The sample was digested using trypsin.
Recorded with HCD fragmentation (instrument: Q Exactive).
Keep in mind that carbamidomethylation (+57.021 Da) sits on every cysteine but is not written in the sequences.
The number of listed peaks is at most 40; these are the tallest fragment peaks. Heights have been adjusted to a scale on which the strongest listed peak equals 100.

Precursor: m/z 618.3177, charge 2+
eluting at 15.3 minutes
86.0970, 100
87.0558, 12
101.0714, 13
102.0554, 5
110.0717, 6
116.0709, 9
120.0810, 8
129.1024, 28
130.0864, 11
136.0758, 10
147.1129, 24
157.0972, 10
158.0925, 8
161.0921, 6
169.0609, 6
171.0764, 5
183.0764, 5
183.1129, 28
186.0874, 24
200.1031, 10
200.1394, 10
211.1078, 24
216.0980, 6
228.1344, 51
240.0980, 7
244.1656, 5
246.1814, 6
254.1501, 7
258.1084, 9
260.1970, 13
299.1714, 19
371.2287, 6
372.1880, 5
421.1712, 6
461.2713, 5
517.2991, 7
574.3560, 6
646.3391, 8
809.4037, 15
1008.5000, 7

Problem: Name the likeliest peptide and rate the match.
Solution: LNAQYEQELK
Probability correct: 0.99
Alternative assignments: none in contention

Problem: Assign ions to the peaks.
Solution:
147.1129,y1
260.1970,y2
517.2991,y4
646.3391,y5
809.4037,y6
1008.5000,y8
228.1344,b2
299.1714,b3
129.1024,y1-H2O
130.0864,y1-NH3
371.2287,y3-H2O
211.1078,b2-NH3
200.1394,a2
158.0925,internal-NA-CO
186.0874,internal-NA
200.1031,internal-AQ
240.0980,internal-EQ-H2O
258.1084,internal-EQ
421.1712,internal-QYE
86.0970,immonium L/I
87.0558,immonium N
101.0714,immonium Q
102.0554,immonium E
136.0758,immonium Y

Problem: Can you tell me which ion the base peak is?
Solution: m/z 86.0970 corresponds to immonium L/I, i.e. the immonium ion of leucine or isoleucine.

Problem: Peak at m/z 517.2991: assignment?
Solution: Peak m/z 517.2991 -> y4: the last 4 residues (QELK), charge 1+.

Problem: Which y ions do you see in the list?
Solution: y1, y2, y4, y5, y6 and y8.